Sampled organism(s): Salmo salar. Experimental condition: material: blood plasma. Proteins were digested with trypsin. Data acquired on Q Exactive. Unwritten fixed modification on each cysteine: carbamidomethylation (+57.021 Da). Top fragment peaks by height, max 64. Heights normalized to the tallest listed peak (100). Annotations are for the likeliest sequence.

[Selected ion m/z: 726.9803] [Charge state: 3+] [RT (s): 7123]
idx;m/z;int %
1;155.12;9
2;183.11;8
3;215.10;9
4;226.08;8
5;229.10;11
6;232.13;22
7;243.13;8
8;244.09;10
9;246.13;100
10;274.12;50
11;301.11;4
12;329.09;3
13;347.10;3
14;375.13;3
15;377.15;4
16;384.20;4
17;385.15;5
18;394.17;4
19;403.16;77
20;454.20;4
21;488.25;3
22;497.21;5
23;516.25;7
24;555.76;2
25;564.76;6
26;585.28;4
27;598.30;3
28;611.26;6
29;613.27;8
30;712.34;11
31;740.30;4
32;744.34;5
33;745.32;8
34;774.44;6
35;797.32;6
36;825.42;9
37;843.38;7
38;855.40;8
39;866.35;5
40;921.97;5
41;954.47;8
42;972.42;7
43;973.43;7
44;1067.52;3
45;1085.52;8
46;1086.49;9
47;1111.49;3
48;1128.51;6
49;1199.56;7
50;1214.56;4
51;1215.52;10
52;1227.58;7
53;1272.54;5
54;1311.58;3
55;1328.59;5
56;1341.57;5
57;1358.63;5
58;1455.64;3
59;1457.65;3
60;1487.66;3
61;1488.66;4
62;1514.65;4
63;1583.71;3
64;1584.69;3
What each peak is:
y2-NH3: 215.10
int. EN-H2O: 226.08
y2: 232.13
int. LE: 243.13
int. EN: 244.09
a2: 246.13
b2: 274.12
int. NEG: 301.11
int. EGC-H2O: 329.09
int. EGC: 347.10
y3-NH3: 375.13
int. NDF: 377.15
int. FVH: 384.20
b3-H2O: 385.15
b3: 403.16
a4: 488.25
int. HVME: 497.21
b4: 516.25
b9-H2O 2+: 555.76
b9 2+: 564.76
b5-NH3: 613.27
b12 2+: 744.34
b6: 745.32
b9-NH3: 1111.49
b9: 1128.51
b10: 1227.58
b11: 1358.63
b12: 1487.66
b12 isotope: 1488.66
b13-H2O: 1583.71
b13-NH3: 1584.69
Top hit: CLEINDFVHVMENEGCVN 99%
Mods: only the fixed ones
Monoisotopic mass: 2177.9180 Da
Cleavages seen: 9 of 17
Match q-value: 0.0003
Species: Salmo salar
Precursor neutral mass: 2177.919 Da
Residues whose order the peaks leave open: C1-L2, N5-D6, F7-H9, N13-C16, V17-N18